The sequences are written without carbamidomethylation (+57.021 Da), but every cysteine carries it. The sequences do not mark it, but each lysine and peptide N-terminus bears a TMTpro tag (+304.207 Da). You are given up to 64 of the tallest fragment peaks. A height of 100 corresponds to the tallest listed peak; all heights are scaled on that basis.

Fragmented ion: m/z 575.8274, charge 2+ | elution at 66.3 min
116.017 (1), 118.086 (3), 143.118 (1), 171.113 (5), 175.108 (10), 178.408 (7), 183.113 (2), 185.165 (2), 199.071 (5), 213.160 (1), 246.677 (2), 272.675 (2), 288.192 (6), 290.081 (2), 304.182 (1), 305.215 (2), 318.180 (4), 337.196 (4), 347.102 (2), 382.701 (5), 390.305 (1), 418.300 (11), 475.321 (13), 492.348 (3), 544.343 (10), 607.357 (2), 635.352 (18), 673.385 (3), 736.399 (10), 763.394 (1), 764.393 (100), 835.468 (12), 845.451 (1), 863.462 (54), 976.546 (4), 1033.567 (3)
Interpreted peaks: 118.086 y1, 143.118 int(LG-CO), 171.113 int(LG), 175.108 y2, 185.165 int(VL-CO), 213.160 int(VL), 288.192 y3, 290.081 int(CE), 305.215 intact tag, 347.102 int(GCE), 390.305 a1, 418.300 b1, 475.321 b2, 607.357 a3, 635.352 b3, 736.399 a4, 764.393 b4, 835.468 a5, 845.451 b5-H2O, 863.462 b5, 976.546 b6, 1033.567 b7
Peptide: LGCEVLGV (confidence 0.99)
Formula: C44[13C]7H88N10[15N]2O15S
Theoretical neutral mass: 1149.6388 Da
Precursor mass error: +1.2 ppm
Explained intensity: 84%
Protein match: Peroxiredoxin-2 (PRDX2, P32119)
Location: 68-75
Taxon: Homo sapiens
Peptide ends: one end was not made by the enzyme
Order taken from the database: none

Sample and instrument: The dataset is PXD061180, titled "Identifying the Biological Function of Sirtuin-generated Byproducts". Origin (species): Homo sapiens. Sample conditions: strain: HCT116; material: cell lysate; extract: soluble fraction after 48-58 °C heat gradient; multiplexed treatments: water control, O-acetyl-ADP-ribose, ADP-ribose, nicotinamide, NAD, AMP (1 mM each). Cleavage enzyme: trypsin. Measured on Orbitrap Fusion Lumos (HCD).